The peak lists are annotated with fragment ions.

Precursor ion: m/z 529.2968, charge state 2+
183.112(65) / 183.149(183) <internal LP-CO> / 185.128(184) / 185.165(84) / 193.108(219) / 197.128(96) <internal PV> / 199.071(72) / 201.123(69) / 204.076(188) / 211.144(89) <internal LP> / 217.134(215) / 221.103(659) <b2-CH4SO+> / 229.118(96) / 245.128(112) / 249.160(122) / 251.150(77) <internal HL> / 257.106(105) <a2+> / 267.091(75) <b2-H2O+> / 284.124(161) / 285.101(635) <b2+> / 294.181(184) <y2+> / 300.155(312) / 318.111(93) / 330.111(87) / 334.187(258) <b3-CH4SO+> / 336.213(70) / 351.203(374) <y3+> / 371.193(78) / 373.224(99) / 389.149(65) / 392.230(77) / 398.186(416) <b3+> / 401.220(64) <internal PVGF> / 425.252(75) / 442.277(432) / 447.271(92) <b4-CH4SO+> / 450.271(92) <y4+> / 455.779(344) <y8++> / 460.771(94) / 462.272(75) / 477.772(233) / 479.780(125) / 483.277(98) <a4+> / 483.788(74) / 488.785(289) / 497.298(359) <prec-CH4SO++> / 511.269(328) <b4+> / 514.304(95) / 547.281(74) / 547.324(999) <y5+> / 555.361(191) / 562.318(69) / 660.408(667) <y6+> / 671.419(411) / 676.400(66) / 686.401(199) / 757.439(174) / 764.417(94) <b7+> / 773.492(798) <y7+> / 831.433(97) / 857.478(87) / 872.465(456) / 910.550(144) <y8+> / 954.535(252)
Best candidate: M(ox)HLLPVGFK
Confidence in the match: 99%
Next best: -
Mass error: +0.0 ppm
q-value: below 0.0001
Source protein: Phosphoglucomutase/phosphomannomutase family protein (CT0279, Q8KFP3)
Taxon: Chlorobaculum tepidum
Precursor neutral mass: 1056.579 Da
Order not fixed by the main ion series: F8-K9
Likely interfering peptide: AIDAMIPIGR, charge 2, m/z 528.80; its peaks: 185.13 b2+; 300.16 b3+; 371.19 b4+; 442.28 y4+; 555.36 y5+; 686.40 y6+; 757.44 y7+; 872.47 y8+

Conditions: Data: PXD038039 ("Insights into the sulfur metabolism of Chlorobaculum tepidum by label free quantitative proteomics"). The sample was taken from Chlorobaculum tepidum TLS. Digestion: trypsin. Fragmentation method: HCD.